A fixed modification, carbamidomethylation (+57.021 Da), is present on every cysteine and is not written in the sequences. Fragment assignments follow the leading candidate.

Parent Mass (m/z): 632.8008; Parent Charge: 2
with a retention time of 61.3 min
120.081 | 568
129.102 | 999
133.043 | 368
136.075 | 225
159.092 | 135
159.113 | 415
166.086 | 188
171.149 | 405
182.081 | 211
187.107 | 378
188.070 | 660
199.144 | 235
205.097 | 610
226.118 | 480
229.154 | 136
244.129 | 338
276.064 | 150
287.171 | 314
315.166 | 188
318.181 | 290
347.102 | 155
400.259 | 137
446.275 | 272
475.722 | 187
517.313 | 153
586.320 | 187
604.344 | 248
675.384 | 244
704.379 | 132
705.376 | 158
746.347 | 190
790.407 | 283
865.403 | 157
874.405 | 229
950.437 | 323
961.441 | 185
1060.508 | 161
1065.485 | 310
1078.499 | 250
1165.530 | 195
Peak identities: 205.097: y1, 318.181: y2, 446.275: y3, 517.313: y4, 604.344: y5, 675.384: y6, 790.407: y7, 950.437: y8, 475.722: y8(2+), 1078.499: y10, 1165.530: y11, 187.107: b2, 244.129: b3, 315.166: b4, 1060.508: b11, 226.118: b3-H2O, 159.113: a2, 287.171: a4, 276.064: internal CD, 347.102: internal ACD, 133.043: imm C(cam), 159.092: imm W
Proposed sequence: VSGACDASAKLW [0.99]
Error: -3.7 ppm; Intensity explained: 54%; Backbone bonds with an ion: 11 of 11; Protein match: Guanine nucleotide-binding protein G(I)/G(S)/G(T) subunit beta-1 (GNB1, P62873); Organism: Homo sapiens; Precursor neutral mass: 1263.587 Da; Order not fixed by the main ion series: none

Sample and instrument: Sample organism: Homo sapiens. The sample: material: prefrontal cortex, sarkosyl-insoluble filament extract; clinical group: FTLD-TDP type C; extract: sarkosyl-insoluble, chymotrypsin digest; fraction: 2. Protease: chymotrypsin. For these measurements the instrument was Q Exactive Plus and fragmentation was done by HCD.